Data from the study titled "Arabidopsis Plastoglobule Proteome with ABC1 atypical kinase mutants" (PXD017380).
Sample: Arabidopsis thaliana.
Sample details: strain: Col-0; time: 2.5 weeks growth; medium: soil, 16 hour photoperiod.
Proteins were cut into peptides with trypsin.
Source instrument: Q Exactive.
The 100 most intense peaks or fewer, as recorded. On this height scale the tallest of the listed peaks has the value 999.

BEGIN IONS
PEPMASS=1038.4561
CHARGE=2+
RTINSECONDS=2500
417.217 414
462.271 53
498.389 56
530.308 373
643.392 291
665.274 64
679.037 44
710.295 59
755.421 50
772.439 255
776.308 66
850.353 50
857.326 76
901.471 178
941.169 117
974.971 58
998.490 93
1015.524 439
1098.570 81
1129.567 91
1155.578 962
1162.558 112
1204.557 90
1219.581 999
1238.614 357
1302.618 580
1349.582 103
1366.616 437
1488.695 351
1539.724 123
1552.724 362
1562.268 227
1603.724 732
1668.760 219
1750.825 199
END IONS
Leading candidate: NFFDWM[Oxidation]GM[Oxidation]NEEILNQR (99%)
Formula: C90H130N24O29S2
Explained intensity: 74%
Backbone bonds with an ion: 9 of 15
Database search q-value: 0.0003
From protein: Protein TIC 214 (TIC214, P56785)
Species: Arabidopsis thaliana
Residues the ladder does not order: N1-W5, N14-R16
Peak annotations: 417.22 = y3 | 530.31 = y4 | 643.39 = y5 | 710.30 = b5 | 772.44 = y6 | 850.35 = b7-CH4SO | 857.33 = b6 | 901.47 = y7 | 998.49 = y8-NH3 | 1015.52 = y8 | 1155.58 = y10-CH4SO | 1162.56 = y9 | 1219.58 = y10 | 1302.62 = y11-CH4SO | 1349.58 = y11-NH3 | 1366.62 = y11 | 1488.70 = y12-CH4SO | 1603.72 = y13-CH4SO